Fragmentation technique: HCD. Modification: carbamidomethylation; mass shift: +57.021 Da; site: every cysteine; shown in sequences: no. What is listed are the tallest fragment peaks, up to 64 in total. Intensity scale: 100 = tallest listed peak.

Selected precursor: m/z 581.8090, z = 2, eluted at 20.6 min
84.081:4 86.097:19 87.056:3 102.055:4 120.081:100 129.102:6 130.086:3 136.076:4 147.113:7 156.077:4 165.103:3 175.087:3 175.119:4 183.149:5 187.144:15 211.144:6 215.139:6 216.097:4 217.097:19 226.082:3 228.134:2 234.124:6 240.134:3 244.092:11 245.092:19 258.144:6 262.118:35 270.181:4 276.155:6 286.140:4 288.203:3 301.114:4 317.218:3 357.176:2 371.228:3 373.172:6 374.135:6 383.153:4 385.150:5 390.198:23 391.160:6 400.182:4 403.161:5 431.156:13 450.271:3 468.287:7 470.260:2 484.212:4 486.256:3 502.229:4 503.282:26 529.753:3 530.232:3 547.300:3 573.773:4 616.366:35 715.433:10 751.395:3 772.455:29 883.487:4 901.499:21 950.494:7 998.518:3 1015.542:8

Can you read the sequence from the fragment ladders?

The neutral mass is 1161.603 Da for the 2+ precursor at m/z 581.8090.

Here is the y series, read from the C-terminus and starting from water plus a proton (19.018):
y1 147.113: +128.095 = K
y2 276.155: +129.042 = E
y3 390.198: +114.043 = N
y4 503.282: +113.084 = L/I
y5 616.366: +113.084 = L/I
y6 715.433: +99.067 = V
y7 772.455: +57.022 = G
y8 901.499: +129.044 = E
y9 1015.542: +114.043 = N
The whole peptide (MH+) lies 147.07 above the last y ion, matching F

We read the b series from the N-terminus, starting from a proton (1.007):
b2 262.118: +261.111 = a gap that fits F + N (order open)
b3 391.160: +129.042 = E

The match is FNEGVILNEK (calculated mass 1161.603 Da). The steps do not tell L from I, so the letters chosen there are not shown by the ladders.

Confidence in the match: 0.99
Peaks accounted for: 147.113 is y1 | 276.155 is y2 | 390.198 is y3 | 503.282 is y4 | 616.366 is y5 | 715.433 is y6 | 772.455 is y7 | 901.499 is y8 | 1015.542 is y9 | 262.118 is b2 | 391.160 is b3 | 129.102 is y1-H2O | 130.086 is y1-NH3 | 258.144 is y2-H2O | 373.172 is y3-NH3 | 486.256 is y4-NH3 | 883.487 is y8-H2O | 998.518 is y9-NH3 | 245.092 is b2-NH3 | 374.135 is b3-NH3 | 431.156 is b4-NH3 | 234.124 is a2 | 216.097 is int NE-CO | 226.082 is int NE-H2O | 228.134 is int LN | 244.092 is int NE | 270.181 is int GVI | 286.140 is int EGV | 301.114 is int NEG | 357.176 is int LNE | 400.182 is int NEGV | 470.260 is int ILNE | 84.081 is Imm-K-NH3 | 86.097 is Imm-L/I | 87.056 is Imm-N | 102.055 is Imm-E | 120.081 is Imm-F